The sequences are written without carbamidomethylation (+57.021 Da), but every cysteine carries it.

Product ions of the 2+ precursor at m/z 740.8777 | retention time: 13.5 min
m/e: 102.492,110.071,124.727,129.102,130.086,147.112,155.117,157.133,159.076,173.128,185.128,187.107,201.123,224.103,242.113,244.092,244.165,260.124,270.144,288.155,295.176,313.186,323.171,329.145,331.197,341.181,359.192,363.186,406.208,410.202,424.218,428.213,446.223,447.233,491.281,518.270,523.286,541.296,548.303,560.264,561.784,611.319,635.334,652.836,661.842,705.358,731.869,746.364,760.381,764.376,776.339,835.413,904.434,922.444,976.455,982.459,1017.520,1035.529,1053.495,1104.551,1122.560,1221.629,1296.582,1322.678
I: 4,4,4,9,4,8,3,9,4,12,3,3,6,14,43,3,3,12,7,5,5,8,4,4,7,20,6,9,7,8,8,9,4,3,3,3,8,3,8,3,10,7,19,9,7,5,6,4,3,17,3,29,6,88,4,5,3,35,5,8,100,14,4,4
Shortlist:
1) ASTVSLSAESGKSEK (prob. 99%)
Mods: none | Bonds covered: 13 of 14 | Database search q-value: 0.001 | Protein: NADH dehydrogenase [ubiquinone] flavoprotein 3, mitochondrial (NDUFV3, P56181) | Organism: Homo sapiens | Termini: one end was not made by the enzyme | Order taken from the database: S13-E14
Peak annotations: 147.112: y(1), 363.186: y(3), 491.281: y(4), 548.303: y(5), 635.334: y(6), 764.376: y(7), 835.413: y(8), 922.444: y(9), 1035.529: y(10), 518.270: y(10)^2, 1122.560: y(11), 561.784: y(11)^2, 1221.629: y(12), 611.319: y(12)^2, 1322.678: y(13), 661.842: y(13)^2, 705.358: y(14)^2, 159.076: b(2), 260.124: b(3), 359.192: b(4), 446.223: b(5), 129.102: y(1)-H2O, 130.086: y(1)-NH3, 746.364: y(7)-H2O, 904.434: y(9)-H2O, 1017.520: y(10)-H2O, 1104.551: y(11)-H2O, 652.836: y(13)-H2O^2, 242.113: b(3)-H2O, 341.181: b(4)-H2O, 428.213: b(5)-H2O, 541.296: b(6)-H2O, 331.197: a(4), 731.869: parent-H2O^2, 173.128: int TV-CO, 187.107: int VS, 201.123: int TV, 270.144: int STV-H2O, 288.155: int STV

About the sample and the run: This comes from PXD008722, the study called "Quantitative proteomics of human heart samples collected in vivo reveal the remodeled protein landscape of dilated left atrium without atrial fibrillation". The sample was sourced from Homo sapiens. Experimental condition: material: right atrium biopsy; clinical group: mitral valve regurgitation; fraction: 3. Digestion protease: trypsin. Spectra from Q Exactive, fragmentation method HCD.